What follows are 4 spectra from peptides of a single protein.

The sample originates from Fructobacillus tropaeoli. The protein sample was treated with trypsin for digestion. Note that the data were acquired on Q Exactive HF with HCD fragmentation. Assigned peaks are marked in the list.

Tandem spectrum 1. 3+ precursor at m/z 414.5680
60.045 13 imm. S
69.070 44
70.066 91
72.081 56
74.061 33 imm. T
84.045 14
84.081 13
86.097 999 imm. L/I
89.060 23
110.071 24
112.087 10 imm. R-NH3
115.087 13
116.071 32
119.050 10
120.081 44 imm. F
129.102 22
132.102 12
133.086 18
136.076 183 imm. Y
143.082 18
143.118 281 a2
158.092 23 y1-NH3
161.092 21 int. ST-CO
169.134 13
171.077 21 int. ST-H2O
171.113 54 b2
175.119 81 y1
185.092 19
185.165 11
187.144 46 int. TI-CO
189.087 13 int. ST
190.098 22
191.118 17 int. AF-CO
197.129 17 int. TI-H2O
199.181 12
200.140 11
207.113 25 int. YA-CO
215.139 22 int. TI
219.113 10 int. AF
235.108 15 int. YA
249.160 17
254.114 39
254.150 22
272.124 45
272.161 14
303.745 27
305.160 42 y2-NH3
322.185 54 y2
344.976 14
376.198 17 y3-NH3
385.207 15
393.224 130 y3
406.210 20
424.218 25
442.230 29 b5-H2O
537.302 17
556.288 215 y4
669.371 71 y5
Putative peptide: GLSTTIIYAFR (98%)

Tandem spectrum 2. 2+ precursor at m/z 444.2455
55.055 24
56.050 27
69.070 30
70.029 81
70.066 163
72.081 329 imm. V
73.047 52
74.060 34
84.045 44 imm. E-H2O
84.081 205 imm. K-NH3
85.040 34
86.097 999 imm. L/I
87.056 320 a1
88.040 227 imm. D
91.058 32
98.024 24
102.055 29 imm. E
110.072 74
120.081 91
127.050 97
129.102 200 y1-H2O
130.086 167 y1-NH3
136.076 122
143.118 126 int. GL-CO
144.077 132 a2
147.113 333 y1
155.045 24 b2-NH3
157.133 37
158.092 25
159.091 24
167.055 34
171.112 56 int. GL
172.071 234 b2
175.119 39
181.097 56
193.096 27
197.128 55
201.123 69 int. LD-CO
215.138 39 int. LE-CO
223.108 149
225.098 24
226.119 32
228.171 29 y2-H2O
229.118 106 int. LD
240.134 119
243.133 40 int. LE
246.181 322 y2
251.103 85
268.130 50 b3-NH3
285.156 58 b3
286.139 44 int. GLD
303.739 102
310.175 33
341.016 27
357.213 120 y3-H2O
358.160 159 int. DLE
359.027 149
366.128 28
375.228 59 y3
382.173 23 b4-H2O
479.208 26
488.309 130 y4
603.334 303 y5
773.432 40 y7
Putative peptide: NGLDLEVK (99%)

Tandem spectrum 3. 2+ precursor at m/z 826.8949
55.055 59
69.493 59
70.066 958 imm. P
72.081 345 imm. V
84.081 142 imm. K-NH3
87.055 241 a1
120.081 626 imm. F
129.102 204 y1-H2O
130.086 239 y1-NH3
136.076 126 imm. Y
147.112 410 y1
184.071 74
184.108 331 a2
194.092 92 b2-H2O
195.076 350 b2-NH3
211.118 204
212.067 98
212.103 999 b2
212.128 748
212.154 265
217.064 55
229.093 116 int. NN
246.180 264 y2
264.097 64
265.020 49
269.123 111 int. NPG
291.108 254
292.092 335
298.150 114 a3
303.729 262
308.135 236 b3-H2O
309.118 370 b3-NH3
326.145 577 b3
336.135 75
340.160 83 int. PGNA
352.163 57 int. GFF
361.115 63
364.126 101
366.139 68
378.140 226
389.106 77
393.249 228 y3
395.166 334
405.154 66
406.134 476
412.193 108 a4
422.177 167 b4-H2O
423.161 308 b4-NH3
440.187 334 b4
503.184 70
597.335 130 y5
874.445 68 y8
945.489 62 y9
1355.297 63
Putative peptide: NPNNPGNAGGYGFFVK (99%)

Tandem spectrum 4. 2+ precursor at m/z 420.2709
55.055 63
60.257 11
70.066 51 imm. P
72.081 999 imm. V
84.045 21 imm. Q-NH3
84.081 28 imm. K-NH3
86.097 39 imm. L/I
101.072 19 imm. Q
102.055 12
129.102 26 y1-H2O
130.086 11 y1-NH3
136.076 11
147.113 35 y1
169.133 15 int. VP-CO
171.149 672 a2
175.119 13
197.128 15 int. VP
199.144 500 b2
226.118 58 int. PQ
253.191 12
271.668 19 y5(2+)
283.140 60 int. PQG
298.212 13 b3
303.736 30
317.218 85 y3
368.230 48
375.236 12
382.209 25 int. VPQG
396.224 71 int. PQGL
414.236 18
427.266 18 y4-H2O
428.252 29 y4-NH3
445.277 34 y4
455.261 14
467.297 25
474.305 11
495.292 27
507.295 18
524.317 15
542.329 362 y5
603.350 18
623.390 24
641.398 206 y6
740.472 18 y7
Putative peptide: VVVPQGLK (99%)

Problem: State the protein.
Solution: Glutamine-binding protein/glutamine transport system permease (glnPH2, A0A3F3H406).

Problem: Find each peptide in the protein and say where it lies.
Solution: NGLDLEVK (197-204), NPNNPGNAGGYGFFVK (205-220), GLSTTIIYAFR (318-328), VVVPQGLK (402-409).

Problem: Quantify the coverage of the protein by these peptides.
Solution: Coverage: 43 of 481 residues, 9%.